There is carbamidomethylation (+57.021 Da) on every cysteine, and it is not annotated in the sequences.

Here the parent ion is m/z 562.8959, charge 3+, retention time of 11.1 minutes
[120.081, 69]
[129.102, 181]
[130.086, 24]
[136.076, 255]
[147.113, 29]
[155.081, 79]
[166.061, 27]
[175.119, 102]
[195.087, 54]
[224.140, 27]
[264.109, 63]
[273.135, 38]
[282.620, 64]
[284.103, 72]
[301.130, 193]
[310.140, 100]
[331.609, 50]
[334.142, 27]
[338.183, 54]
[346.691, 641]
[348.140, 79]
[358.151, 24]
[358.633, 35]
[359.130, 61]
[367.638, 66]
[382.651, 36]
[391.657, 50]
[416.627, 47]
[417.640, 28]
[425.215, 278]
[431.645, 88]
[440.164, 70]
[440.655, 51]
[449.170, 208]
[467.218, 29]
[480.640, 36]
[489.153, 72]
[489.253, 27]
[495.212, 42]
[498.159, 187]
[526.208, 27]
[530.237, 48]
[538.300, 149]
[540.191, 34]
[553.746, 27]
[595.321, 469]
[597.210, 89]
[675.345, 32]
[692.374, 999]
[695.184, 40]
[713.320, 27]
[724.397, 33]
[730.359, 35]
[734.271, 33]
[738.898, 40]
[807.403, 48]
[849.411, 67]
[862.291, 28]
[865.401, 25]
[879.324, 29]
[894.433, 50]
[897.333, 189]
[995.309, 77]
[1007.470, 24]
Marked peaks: 136.08: Imm-Y; 155.08: internal-PG; 175.12: y1; 195.09: internal-HG; 273.14: a2; 282.62: b5-H3PO4 2+; 301.13: b2; 331.61: b5 2+; 338.18: y2; 346.69: y6 2+; 348.14: b6-H3PO4 2+; 358.15: b3; 391.66: b7-H3PO4 2+; 425.22: y3; 431.65: b7-H2O 2+; 449.17: b8-H3PO4 2+; 467.22: a4; 489.15: b8-H2O 2+; 495.21: b4; 498.16: b8 2+; 526.21: b10-H3PO4 2+; 530.24: precursor-H3PO4 3+; 538.30: y4; 595.32: y5; 675.35: y6-NH3; 692.37: y6; 713.32: y13-H3PO4 2+; 807.40: y7; 894.43: y8; 897.33: b8-H3PO4; 995.31: b8; 1007.47: y9-H2O
Proposed peptides:
- YHGHS[+79.9663]MSDPGISYR (0.99)
Formula: C69H100N21O25PS | Monoisotopic mass: 1685.6658 Da | From protein: Pyruvate dehydrogenase E1 component subunit alpha, testis-specific form, mitochondrial (Pdha2, P35487) | Protein positions: 290-303

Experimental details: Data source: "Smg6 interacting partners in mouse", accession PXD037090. Origin (species): Mus musculus. Recorded for this sample: material: chromatoid body from testis; genotype: control (Smg6 floxed, Ngn3-Cre negative); extract: DDX4 immunoprecipitation (chromatoid body isolation). For digestion, trypsin was used. Which instrument and fragmentation? LTQ Orbitrap Elite and HCD.